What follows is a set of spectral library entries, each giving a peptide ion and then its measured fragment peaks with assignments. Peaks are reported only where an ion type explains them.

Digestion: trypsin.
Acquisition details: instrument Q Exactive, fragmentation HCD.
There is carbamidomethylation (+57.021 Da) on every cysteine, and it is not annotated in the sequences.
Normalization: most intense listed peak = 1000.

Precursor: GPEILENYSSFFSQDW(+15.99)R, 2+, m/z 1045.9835
  155.082:338 [b2]
  175.119:602 [y1]
  215.140:164 [internal-EI-CO]
  227.103:207 [internal-PE]
  243.134:172 [internal-EI]
  284.124:1000 [b3]
  340.187:273 [internal-PEI]
  359.183:820 [y2-H2O]
  369.214:408 [a4]
  377.193:770 [y2]
  397.209:447 [b4]
  510.296:185 [b5]
  639.341:159 [b6]
  707.309:407 [y5]
  736.354:273 [b7-NH3]
  854.378:349 [y6]
  899.413:211 [b8-NH3]
  1001.444:256 [y7]
  1088.477:378 [y8]
  1175.510:859 [y9]
  1338.573:449 [y10]
  1452.618:589 [y11]
  1581.663:621 [y12]
  1694.748:500 [y13]
Probability correct: 90%

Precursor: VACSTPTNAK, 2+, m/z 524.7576
  84.082:173 [Imm-K-NH3]
  129.103:353 [y1-H2O]
  133.043:903 [Imm-C(cam)]
  143.118:897 [a2]
  147.113:198 [y1]
  171.113:721 [b2]
  232.075:218 [internal-AC]
  248.070:148 [internal-CS]
  307.169:260 [y6-H2O²⁺]
  331.143:283 [b3]
  430.701:168 [y8-H2O²⁺]
  439.706:584 [y8²⁺]
  515.749:770 [precursor-H2O²⁺]
  530.294:1000 [y5]
  631.341:435 [y6]
  718.373:959 [y7]
  878.404:767 [y8]
  949.440:280 [y9]
Probability correct: 99%

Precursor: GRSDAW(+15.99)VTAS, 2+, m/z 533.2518
  74.061:155 [Imm-T]
  106.050:185 [y1]
  145.097:133 [internal-TA-CO]
  159.077:164 [y2-H2O]
  173.092:408 [internal-TA]
  177.087:365 [y2]
  260.126:127 [y3-H2O]
  345.154:211 [b6²⁺]
  416.190:458 [b4]
  436.206:257 [b8-H2O²⁺]
  445.212:140 [b8²⁺]
  487.226:1000 [b5]
  561.268:346 [y5-H2O]
  689.298:456 [b6]
  760.373:174 [a7]
  788.367:332 [b7]
  871.403:214 [b8-H2O]
  889.416:183 [b8]
Probability correct: 90%